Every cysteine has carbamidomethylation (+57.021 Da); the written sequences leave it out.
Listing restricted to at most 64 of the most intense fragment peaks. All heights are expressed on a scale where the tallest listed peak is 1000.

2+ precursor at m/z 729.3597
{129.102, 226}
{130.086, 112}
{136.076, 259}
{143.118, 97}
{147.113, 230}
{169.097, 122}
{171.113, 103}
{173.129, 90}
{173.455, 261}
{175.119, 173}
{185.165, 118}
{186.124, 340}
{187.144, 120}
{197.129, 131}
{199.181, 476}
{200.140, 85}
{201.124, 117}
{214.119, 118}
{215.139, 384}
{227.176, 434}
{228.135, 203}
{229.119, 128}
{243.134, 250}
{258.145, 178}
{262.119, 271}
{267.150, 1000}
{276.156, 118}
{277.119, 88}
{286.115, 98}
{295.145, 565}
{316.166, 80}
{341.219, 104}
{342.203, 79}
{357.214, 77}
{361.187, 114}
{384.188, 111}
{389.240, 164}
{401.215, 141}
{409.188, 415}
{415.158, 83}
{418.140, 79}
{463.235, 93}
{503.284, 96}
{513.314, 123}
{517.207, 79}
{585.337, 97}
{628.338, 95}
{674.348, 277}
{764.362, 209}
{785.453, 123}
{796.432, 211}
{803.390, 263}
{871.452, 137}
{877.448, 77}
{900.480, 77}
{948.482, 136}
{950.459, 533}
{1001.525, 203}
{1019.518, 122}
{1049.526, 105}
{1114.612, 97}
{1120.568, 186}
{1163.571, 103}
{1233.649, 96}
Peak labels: 147.11 is y1 +K | 276.16 is y2 +E | 389.24 is y3 +I | 503.28 is y4 +N | 674.35 is y6 +GN | 803.39 is y7 +E | 950.46 is y8 +F | 1049.53 is y9 +V | 1163.57 is y10 +N | 295.15 is b2 +FF | 409.19 is b3 +N | 129.10 is y1-H2O | 130.09 is y1-NH3 | 258.15 is y2-H2O | 267.15 is a2 | 286.12 is GNN internal | 361.19 is FNV internal | 415.16 is EGNN internal
Candidate peptides:
#1 FFNVFEGNNIEK (prob. 99%)
PTMs: none; Chemical formula: C68H96N16O20; Precursor error: +4.2 ppm; Matched intensity: 39%; Bond coverage: 9 of 11; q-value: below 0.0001; Measured neutral mass: 1456.705 Da; Order not fixed by the main ion series: G7-N8

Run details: The origin of the sample is Fusobacterium nucleatum subsp. nucleatum ATCC 23726. Conditions of this sample: strain: ATCC 23726; material: cells; genome: NZ_CP028109.1. Proteins were digested with trypsin. MS instrument: Orbitrap Fusion | fragmentation: HCD.